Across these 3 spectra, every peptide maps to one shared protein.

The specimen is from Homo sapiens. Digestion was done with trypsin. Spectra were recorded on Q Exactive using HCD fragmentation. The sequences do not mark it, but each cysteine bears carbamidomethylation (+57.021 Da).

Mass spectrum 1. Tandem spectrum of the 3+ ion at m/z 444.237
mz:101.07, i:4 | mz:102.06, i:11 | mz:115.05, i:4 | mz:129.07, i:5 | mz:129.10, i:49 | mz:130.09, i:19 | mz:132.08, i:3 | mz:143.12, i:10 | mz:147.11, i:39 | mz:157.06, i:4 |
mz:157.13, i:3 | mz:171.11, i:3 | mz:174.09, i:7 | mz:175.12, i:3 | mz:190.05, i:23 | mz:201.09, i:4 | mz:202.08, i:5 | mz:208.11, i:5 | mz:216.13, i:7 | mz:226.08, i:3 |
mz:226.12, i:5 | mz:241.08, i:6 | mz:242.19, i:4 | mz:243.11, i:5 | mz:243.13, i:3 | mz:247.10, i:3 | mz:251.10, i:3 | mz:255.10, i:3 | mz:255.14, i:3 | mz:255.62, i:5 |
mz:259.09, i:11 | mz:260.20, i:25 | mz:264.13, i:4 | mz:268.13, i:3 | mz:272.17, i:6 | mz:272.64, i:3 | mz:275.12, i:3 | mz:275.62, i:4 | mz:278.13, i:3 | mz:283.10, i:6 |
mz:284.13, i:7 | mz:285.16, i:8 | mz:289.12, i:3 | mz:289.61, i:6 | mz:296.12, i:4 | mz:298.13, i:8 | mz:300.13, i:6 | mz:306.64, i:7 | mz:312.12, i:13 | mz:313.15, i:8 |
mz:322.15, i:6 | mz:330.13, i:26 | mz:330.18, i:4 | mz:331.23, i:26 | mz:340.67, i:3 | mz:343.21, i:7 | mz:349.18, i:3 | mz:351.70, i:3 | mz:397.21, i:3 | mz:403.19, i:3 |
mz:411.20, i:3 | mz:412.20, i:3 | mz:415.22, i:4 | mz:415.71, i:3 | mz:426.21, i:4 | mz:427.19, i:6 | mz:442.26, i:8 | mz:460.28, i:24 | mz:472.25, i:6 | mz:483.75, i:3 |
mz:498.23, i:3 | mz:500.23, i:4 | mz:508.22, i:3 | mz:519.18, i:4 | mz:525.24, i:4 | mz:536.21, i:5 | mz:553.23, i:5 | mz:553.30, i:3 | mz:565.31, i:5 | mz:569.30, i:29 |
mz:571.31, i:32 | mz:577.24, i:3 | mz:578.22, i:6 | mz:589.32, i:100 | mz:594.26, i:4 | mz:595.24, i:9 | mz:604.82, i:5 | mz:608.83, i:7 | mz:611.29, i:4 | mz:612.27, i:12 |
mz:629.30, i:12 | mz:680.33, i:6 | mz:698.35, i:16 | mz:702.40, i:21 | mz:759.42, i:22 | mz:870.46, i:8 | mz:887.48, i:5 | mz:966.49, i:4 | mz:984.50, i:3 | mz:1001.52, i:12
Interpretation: NSKNQGIEEALK
Conf.: 0.99
Assigned peaks: y5 589.32, y1-H2O 129.10, y1 147.11, y5-H2O 571.31, int. EEA 330.13, y3 331.23, y2 260.20, y4 460.28, y7 759.42, y6 702.40, y1-NH3 130.09, int. EEA-H2O 312.12, y9 1001.52, b6-NH3 612.27, b6 629.30, int. EE 259.09, immonium E 102.06, int. GI-CO 143.12, y8-NH3 870.46, y4-H2O 442.26, b3-NH3 313.15, int. SK 216.13, b6-NH3++ 306.64, a2 174.09, y11++ 608.83, b4-NH3 427.19, int. EE-H2O 241.08, int. NQG 300.13, int. NQ 243.11, y10++ 565.31, b2 202.08, y8 887.48, immonium Q 101.07, b6-H2O 611.29, int. EA 201.09, b3 330.18, y2-H2O 242.19, b4-H2O 426.21, int. GI 171.11, y9-NH3 984.50, int. IE 243.13, y6++ 351.70, b5-NH3++ 278.13

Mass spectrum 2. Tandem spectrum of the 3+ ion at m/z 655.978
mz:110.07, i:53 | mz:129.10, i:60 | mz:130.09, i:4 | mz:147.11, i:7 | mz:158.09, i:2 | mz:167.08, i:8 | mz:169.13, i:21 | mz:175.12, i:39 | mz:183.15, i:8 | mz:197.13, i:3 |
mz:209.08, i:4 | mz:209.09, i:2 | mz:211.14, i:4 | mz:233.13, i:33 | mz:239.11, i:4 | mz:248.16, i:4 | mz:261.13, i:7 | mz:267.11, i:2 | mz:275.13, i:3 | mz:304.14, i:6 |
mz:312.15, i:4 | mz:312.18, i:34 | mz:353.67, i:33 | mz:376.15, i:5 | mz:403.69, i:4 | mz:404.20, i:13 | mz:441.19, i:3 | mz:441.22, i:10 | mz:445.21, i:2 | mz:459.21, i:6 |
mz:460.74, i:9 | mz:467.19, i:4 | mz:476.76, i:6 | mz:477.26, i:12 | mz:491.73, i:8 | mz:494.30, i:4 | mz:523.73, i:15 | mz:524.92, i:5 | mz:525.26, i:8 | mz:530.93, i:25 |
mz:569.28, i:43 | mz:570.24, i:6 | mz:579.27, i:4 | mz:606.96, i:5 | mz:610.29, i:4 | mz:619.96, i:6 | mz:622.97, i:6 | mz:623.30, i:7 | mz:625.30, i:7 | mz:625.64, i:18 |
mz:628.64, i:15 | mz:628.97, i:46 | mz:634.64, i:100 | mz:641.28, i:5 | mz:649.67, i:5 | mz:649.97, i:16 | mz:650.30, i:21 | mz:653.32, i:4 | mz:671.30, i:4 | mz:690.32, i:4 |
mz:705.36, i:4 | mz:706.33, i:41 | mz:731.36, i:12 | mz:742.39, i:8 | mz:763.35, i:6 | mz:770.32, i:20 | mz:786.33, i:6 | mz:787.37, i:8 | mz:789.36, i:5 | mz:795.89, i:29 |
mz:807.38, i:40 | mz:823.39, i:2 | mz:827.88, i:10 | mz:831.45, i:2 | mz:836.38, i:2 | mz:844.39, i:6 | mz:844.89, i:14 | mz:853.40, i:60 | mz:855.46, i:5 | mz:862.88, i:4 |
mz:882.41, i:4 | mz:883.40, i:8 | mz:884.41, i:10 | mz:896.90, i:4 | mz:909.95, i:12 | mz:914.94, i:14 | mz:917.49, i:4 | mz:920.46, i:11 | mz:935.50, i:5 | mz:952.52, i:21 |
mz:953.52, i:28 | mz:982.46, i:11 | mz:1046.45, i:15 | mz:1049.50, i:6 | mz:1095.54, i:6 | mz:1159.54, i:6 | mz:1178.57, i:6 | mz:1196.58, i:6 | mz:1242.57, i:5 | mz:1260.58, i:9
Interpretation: M[Oxidation]IDERQQELTHQEHR
Conf.: 0.99
Assigned peaks: precursor-CH4SO+++ 634.64, y13++ 853.40, immonium H 110.07, y4 569.28, y5 706.33, y6 807.38, y1 175.12, y2 312.18, y5++ 353.67, a2 233.13, y12++ 795.89, y12+++ 530.93, precursor-NH3+++ 650.30, precursor-H2O+++ 649.97, b8 1046.45, b8++ 523.73, y13-NH3++ 844.89, y6++ 404.20, y11++ 731.36, y14++ 909.95, b8-CH4SO 982.46, y7 920.46, b13++ 827.88, y3 441.22, y7++ 460.74, b10 1260.58, y12-NH3++ 787.37, y8++ 525.26, b2 261.13, b12++ 763.35, b7++ 459.21, b9-CH4SO 1095.54, b10-CH4SO 1196.58, b9 1159.54, y8 1049.50, y13-H2O++ 844.39, b6 789.36, b3 376.15, b10-H2O 1242.57, y14+++ 606.96, int. TH 239.11, y10++ 653.32, b3-CH4SO 312.15, b11-H2O++ 690.32, b2-CH4SO 197.13, int. EH 267.11, y1-NH3 158.09

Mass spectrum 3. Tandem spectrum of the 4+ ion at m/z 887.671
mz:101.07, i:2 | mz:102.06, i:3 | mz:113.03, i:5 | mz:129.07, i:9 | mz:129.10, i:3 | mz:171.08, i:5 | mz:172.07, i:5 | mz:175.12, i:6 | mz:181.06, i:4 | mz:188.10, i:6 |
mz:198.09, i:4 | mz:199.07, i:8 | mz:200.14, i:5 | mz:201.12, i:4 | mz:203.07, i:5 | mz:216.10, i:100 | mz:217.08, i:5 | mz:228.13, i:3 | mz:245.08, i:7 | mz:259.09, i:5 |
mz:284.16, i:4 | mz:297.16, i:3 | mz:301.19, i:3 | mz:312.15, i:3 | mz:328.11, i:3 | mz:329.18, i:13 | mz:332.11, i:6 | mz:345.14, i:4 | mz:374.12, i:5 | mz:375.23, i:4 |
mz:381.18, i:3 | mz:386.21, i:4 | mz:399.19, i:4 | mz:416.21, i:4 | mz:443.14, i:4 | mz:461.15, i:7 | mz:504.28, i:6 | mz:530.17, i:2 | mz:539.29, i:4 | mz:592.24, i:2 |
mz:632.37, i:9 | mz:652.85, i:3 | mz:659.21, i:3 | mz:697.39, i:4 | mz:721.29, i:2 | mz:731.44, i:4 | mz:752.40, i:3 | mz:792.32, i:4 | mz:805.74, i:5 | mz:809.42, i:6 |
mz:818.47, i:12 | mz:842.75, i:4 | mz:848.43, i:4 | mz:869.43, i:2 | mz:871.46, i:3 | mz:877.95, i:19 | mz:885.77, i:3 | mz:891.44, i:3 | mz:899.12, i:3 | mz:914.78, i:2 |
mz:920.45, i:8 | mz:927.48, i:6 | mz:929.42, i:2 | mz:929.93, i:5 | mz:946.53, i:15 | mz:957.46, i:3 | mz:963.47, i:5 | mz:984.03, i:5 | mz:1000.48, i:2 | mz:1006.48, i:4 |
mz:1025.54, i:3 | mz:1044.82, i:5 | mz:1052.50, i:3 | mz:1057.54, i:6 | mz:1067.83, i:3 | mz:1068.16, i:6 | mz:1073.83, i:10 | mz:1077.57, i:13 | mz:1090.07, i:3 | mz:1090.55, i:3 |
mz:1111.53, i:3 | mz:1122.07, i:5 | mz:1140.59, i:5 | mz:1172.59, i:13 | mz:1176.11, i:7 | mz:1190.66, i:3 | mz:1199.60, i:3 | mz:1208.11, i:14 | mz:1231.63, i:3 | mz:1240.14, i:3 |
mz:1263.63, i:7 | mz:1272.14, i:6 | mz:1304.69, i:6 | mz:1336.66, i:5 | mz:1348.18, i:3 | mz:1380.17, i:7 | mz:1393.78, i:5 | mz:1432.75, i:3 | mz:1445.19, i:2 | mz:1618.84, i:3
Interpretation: TNISDEESEQATEM[Oxidation]LVHNAQNLMQSVKETVR
Conf.: 0.99
Assigned peaks: b2 216.10, y15++ 877.95, y8 946.53, y21++ 1208.11, y9 1077.57, y20++ 1172.59, b3 329.18, y7 818.47, y28+++ 1073.83, y5 632.37, y24+++ 920.45, b2-NH3 199.07, int. SDEE 461.15, y22-NH3++ 1263.63, y24++ 1380.17, int. DE 245.08, y21-CH4SO++ 1176.11, y1 175.12, y14++ 809.42, y16++ 927.48, int. SDE 332.11, a2 188.10, y22++ 1272.14, y18++ 1057.54, y11 1304.69, y4 504.28, int. SD 203.07, y20-CH4SO++ 1140.59, y17++ 984.03, int. ES 217.08, int. NI-CO 200.14, y21+++ 805.74, y19++ 1122.07, y27+++ 1044.82, y23++ 1336.66, int. EE 259.09, y25+++ 963.47, int. DEE 374.12, b4-NH3 399.19, b4 416.21, y6 731.44, y26+++ 1006.48, y3 375.23, int. IS 201.12, y9++ 539.29, y22+++ 848.43, b2-H2O 198.09, int. SEQ 345.14, y21-NH3++ 1199.60, y19-CH4SO++ 1090.07, y13++ 752.40, y10 1190.66, immonium E 102.06, y22-CH4SO++ 1240.14, y12 1432.75, a3 301.19, y24-CH4SO++ 1348.18, y18-CH4SO++ 1025.54, y29+++ 1111.53, y23+++ 891.44, y11++ 652.85, b3-NH3 312.15, int. NI 228.13, y15-NH3++ 869.43, immonium Q 101.07

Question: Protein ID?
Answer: Vinculin (VCL, P18206).

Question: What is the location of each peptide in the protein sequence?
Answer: MIDERQQELTHQEHR (174-188), NSKNQGIEEALK (217-228), TNISDEESEQATEMLVHNAQNLMQSVKETVR (1077-1107).

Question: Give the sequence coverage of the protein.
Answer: Covered residues: 58/1134 (5%).